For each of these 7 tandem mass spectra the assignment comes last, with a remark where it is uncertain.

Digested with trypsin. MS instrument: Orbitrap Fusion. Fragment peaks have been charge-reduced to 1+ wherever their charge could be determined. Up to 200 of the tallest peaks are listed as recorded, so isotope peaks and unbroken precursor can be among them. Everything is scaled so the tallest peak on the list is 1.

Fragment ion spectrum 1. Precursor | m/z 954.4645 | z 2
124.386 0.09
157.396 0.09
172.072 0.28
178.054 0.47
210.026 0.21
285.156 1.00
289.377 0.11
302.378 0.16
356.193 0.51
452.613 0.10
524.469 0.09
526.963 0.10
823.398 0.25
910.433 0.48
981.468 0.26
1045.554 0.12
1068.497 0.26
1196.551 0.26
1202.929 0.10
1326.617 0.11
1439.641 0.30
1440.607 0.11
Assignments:
mz,ion
823.398,y9
910.433,y10 +S
981.468,y11 +A
1068.497,y12 +S
1196.551,y13 +Q
1439.641,y15 +NE
172.072,b2 +NG
285.156,b3 +I
356.193,b4 +A
Proposed peptide: NGIAINEQSASGAGTAYAGR
Reliability: fairly high, 90%
Chemical formula: C78H126N26O30

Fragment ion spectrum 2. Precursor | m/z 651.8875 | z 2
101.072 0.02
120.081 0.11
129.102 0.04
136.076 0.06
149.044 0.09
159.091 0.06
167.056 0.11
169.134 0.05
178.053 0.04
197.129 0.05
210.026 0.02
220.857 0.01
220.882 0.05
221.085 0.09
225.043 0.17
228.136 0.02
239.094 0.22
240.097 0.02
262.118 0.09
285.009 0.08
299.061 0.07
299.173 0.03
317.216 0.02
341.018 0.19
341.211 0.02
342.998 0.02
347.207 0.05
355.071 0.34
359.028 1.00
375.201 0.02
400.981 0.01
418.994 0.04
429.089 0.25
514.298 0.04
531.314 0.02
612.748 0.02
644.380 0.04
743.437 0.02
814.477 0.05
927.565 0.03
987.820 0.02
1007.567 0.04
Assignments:
mz,ion
644.380,y6
743.437,y7 +V
814.477,y8 +A
927.565,y9 +L
262.118,b3 +FGG
375.201,b4 +L
129.102,y1-H2O
347.207,a4
120.081,immonium F
Proposed peptide: FGGLLAVNGVNLK via the M+1 peak
Reliability: medium, 80%

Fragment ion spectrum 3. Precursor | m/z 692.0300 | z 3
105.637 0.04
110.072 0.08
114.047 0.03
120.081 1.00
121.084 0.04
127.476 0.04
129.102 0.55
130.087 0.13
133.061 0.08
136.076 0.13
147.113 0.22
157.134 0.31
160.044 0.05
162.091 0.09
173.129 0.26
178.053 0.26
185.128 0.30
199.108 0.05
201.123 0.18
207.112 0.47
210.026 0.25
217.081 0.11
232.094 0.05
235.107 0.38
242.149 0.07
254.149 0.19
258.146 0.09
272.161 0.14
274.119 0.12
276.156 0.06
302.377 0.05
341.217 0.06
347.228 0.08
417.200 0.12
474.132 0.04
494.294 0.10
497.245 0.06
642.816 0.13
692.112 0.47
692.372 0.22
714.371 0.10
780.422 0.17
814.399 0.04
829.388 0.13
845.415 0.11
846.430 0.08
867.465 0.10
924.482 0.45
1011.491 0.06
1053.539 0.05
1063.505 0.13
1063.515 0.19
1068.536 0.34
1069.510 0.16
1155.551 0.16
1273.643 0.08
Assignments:
mz,ion
147.113,y1 +K
341.217,y3 +PP
714.371,y6 +GC[+57.0215]R
829.388,y7 +N[+0.9840]
1063.505,y9 +PH
1273.643,y11 +PI
845.415,y15 2+
185.128,b2 +IA
272.161,b3 +S
129.102,y1-H2O
130.087,y1-NH3
254.149,b3-H2O
157.134,a2
417.200,internal SITD
110.072,immonium H
Proposed peptide: IASITDVTPIPHN[+0.9840]GC[+57.0215]RPPK
Reliability: high, 98%
Chemical formula: C90H148N26O28S

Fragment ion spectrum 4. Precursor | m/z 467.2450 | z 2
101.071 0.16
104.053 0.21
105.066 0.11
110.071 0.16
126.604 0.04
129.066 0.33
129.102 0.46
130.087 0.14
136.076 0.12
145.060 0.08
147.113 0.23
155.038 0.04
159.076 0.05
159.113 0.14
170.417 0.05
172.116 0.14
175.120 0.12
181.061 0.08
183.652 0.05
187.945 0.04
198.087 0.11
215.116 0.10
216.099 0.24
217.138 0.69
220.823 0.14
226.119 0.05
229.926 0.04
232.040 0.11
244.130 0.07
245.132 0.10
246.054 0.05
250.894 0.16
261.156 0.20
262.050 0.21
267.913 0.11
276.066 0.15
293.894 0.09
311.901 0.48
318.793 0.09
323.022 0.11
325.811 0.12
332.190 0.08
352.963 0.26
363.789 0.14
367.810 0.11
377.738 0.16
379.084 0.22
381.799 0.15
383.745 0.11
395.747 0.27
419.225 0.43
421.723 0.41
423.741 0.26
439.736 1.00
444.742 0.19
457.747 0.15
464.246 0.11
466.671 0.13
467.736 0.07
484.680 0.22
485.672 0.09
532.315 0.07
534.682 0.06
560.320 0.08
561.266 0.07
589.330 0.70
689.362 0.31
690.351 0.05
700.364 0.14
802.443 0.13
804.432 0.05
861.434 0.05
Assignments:
mz,ion
147.113,y1 +K
261.156,y2 +N
332.190,y3 +A
419.225,y4 +S
532.315,y5 +L
589.330,y6 +G
804.432,y8 +SQ
861.434,y9 +G
129.066,b2 +AG
216.099,b3 +S
129.102,y1-H2O
130.087,y1-NH3
244.130,y2-NH3
700.364,y7-NH3
198.087,b3-H2O
101.071,a2
Proposed peptide: AGSQGLSANK via the M+1 peak
Reliability: high, 99%
Chemical formula: C37H65N13O15

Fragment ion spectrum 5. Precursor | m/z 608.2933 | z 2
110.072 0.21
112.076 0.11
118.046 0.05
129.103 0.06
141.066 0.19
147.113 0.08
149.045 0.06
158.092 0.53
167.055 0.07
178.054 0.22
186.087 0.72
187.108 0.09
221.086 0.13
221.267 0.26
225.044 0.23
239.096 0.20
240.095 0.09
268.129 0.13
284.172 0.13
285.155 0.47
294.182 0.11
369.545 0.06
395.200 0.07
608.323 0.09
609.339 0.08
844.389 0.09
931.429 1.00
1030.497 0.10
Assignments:
mz,ion
147.113,y1 +K
284.172,y2 +H
844.389,y7
931.429,y8 +S
1030.497,y9 +V
186.087,b2 +NA
285.155,b3 +V
129.103,y1-H2O
268.129,b3-NH3
158.092,a2
187.108,internal VS
110.072,immonium H
Proposed peptide: NAVSC[+57.0215]GSIE[+14.0157]HK
Reliability: medium, 75%

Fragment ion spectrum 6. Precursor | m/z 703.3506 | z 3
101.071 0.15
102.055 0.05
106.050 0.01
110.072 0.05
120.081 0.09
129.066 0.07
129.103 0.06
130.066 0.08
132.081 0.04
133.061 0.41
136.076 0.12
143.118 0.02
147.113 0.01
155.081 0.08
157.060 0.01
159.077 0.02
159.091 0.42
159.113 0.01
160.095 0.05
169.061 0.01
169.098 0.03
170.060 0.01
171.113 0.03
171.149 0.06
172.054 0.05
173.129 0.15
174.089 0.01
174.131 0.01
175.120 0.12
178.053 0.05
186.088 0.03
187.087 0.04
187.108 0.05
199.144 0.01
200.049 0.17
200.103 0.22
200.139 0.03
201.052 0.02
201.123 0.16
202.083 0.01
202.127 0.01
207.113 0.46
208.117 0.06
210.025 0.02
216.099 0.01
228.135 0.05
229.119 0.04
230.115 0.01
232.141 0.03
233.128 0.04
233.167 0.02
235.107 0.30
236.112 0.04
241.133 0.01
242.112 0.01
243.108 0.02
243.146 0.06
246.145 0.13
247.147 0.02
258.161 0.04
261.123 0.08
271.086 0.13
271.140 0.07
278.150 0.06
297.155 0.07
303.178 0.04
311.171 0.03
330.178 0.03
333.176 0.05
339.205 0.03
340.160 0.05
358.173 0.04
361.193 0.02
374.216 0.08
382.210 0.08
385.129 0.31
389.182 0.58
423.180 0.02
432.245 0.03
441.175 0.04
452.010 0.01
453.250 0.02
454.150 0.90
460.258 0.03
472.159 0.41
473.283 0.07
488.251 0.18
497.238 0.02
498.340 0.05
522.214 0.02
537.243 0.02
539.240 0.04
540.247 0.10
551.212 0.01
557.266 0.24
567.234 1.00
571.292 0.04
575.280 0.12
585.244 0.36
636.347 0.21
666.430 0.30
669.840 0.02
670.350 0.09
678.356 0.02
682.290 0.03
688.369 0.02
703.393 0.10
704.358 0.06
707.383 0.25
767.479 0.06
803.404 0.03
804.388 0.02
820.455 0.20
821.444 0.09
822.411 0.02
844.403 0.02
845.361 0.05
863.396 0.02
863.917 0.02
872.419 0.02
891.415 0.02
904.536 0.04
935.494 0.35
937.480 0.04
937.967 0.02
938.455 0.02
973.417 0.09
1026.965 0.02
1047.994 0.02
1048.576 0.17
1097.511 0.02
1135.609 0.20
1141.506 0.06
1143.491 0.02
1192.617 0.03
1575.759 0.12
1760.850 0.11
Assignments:
mz,ion
175.120,y1 +R
498.340,y4 +PIL
666.430,y6 +PA
767.479,y7 +T
904.536,y8 +H
1192.617,y10 +NC[+71.0371]
678.356,y11 2+ +Y
1575.759,y13 +GY
1760.850,y15 +GQ
937.480,y16 2+ +I
235.107,b2 +SF
669.840,y11-NH3 2+
872.419,y15-NH3 2+
330.178,b3-H2O
207.113,a2
101.071,immonium Q
110.072,immonium H
120.081,immonium F
136.076,immonium Y
208.117,a2 iso1
236.112,b2 iso1
Proposed peptide: SFIGQGYYNC[+71.0371]HTPAPILR
Reliability: medium, 70%

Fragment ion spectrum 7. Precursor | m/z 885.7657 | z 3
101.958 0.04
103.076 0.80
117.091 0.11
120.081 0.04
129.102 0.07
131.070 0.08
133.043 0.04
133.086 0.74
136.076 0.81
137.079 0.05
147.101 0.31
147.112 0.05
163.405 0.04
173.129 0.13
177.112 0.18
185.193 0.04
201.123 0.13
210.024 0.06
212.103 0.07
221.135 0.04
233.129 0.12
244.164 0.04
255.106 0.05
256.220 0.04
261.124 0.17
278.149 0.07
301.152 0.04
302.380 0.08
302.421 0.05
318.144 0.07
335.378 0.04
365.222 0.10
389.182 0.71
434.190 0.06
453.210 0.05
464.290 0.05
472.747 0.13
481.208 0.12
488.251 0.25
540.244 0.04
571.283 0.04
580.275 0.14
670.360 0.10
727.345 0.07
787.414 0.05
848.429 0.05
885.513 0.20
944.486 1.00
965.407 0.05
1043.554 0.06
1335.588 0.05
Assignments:
mz,ion
147.112,y1 +K
365.222,y3 +FA
464.290,y4 +V
944.486,y8
472.747,y8 2+
1043.554,y9 +V
201.123,b2 +SL
1335.588,b14
129.102,y1-H2O
488.251,b5-H2O
173.129,a2
318.144,internal PGY
481.208,internal PGYY
580.275,internal PGYYV
727.345,internal PGYYVF
120.081,immonium F
136.076,immonium Y
137.079,immonium Y iso1
Proposed peptide: SLTFGNGDPNSTSGYLVPGYYVFAK via the M+1 peak
Reliability: fairly high, 90%
Chemical formula: C123H176N28O38